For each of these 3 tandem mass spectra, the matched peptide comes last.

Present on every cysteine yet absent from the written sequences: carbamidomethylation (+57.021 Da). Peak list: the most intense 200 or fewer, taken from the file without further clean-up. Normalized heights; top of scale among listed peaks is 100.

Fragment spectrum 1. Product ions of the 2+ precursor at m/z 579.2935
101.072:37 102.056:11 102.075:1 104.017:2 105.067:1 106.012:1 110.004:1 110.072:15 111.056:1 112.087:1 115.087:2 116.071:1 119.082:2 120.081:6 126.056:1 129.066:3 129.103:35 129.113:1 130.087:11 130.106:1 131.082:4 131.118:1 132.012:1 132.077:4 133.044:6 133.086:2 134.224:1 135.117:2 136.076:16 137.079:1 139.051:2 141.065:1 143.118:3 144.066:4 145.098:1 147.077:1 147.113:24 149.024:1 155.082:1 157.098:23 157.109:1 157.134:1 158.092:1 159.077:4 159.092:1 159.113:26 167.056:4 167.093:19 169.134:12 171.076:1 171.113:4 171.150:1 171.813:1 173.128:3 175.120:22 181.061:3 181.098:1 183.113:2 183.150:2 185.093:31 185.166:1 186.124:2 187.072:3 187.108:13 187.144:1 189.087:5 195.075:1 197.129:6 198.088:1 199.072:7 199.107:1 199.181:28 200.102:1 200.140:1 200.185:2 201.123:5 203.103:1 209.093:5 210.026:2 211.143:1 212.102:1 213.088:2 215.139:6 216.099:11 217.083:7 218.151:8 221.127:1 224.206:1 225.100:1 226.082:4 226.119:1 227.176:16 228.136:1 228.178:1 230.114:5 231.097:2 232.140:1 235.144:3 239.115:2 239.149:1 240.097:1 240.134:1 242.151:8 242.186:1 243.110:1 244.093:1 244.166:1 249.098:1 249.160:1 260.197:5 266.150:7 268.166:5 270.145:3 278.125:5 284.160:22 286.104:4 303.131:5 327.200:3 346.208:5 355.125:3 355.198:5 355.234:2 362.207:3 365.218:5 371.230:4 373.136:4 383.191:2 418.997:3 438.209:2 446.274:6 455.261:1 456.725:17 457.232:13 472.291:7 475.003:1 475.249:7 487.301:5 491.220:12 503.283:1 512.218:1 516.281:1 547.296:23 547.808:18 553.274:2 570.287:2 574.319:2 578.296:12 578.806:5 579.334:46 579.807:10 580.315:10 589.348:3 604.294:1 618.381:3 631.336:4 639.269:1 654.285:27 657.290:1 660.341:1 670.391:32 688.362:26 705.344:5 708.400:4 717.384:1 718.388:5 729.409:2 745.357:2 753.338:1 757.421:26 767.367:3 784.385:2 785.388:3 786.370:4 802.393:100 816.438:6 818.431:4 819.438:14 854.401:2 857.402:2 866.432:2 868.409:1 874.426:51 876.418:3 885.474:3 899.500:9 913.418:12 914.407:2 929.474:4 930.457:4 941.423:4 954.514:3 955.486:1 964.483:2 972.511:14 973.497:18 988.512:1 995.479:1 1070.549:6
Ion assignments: y1 +K (147.11) | y2 +L (260.20) | y4 +DQ (503.28) | y5 +A (574.32) | y6 +G (631.34) | y7 +G (688.36) | y9 +AN[Deamidated] (874.43) | y10 +V (973.50) | y11 +P (1070.55) | b2 +SP (185.09) | b3 +V (284.16) | b4 +A (355.20) | y1-18 (129.10) | y1-17 (130.09) | y2-18 (242.19) | y3-17 (371.23) | y8-17 (786.37) | y9-17 (857.40) | y10-18 (955.49) | b3-18 (266.15) | a2 (157.10) | a4 (327.20) | precursor-18^2 (570.29) | AN[Deamidated]G internal (244.09) | PVA internal (268.17) | PVAN[Deamidated] internal (383.19) | immonium Q (101.07) | immonium Q+i (102.08) | y1-18+i (130.11)
Top candidate: SPVAN[Deamidated]GGADQLK - probable, 95%

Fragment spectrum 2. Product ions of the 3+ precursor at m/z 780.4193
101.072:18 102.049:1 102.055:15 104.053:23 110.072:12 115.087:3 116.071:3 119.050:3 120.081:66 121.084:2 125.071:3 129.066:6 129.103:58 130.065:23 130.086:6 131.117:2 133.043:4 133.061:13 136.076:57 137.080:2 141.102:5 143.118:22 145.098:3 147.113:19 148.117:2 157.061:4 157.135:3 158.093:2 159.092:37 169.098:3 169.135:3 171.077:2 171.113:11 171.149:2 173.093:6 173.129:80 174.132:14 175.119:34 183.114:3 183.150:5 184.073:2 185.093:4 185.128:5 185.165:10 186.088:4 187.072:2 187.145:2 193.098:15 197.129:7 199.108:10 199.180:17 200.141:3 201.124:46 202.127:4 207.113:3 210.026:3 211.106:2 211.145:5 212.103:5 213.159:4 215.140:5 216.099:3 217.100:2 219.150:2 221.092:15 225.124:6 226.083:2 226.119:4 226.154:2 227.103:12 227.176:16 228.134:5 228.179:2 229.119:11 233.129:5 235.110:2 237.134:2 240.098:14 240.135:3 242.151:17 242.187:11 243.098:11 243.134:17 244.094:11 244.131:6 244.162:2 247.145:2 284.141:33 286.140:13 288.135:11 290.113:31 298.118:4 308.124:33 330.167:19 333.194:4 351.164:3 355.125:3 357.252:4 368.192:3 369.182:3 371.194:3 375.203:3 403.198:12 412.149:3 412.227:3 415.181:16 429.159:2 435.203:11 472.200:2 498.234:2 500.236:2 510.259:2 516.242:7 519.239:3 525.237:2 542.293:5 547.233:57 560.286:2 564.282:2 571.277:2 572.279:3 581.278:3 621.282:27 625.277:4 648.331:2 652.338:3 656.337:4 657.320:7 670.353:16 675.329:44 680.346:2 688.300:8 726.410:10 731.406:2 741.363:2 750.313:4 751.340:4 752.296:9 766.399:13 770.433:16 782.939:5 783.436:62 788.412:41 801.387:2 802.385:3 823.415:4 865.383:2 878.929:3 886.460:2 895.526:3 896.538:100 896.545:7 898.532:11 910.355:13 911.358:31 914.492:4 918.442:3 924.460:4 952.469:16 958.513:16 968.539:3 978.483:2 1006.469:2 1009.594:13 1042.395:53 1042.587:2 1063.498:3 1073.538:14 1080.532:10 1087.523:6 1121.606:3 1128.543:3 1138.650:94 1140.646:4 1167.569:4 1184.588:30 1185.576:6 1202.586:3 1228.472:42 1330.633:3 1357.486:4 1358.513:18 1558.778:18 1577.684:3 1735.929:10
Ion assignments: y2 +GG (133.06) | y5 +PWM (547.23) | y6 +K (675.33) | y7 +I (788.41) | y9 +GI (958.51) | y10 +D (1073.54) | b2 +GI (171.11) | b3 +D (286.14) | b5 +KQ (542.29) | b7 +GA (670.35) | b8 +L (783.44) | b11 +LLE (1138.65) | y11-17 (1184.59) | y12-17^2 (657.32) | b4-17^2 (199.11) | b7-18 (652.34) | a2 (143.12) | GAL internal (242.15) | LEQ internal (371.19) | PWM internal (415.18) | PWMG internal (472.20) | immonium Q (101.07) | immonium E (102.06) | immonium M (104.05) | immonium W (159.09)
Top candidate: GIDKQGALLLEQDGIIKPWMGG - secure, 99%

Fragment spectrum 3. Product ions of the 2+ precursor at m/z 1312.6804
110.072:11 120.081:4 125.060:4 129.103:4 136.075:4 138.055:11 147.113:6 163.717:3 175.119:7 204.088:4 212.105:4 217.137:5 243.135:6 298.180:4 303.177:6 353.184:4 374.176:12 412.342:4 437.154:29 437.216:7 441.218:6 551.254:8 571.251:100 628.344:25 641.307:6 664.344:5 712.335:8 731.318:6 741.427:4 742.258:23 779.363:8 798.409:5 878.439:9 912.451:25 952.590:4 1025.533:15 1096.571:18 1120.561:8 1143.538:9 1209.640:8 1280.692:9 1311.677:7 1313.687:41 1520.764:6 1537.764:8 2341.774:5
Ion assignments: y1 +R (175.12) | y3 +HE (441.22) | y6 +AAE (712.34) | y8 +SI (912.45) | y9 +L (1025.53) | y10 +A (1096.57) | y12 +AL (1280.69) | b3 +LME (374.18) | b6 +LED (731.32) | y14-17 (1520.76) | a2 (217.14) | precursor^2 (1311.68) | immonium H (110.07)
Top candidate: LMELEDLQLQEALALSIAAEHER isolated at M+2 - secure, 98%

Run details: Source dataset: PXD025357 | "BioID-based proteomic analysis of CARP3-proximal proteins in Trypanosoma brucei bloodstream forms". Sample source (organism): Trypanosoma brucei. Cleaved with trypsin. The experiment used Q Exactive as its mass spectrometer. The peak lists were processed by MaxQuant, which moves fragments of known charge to their 1+ m/z.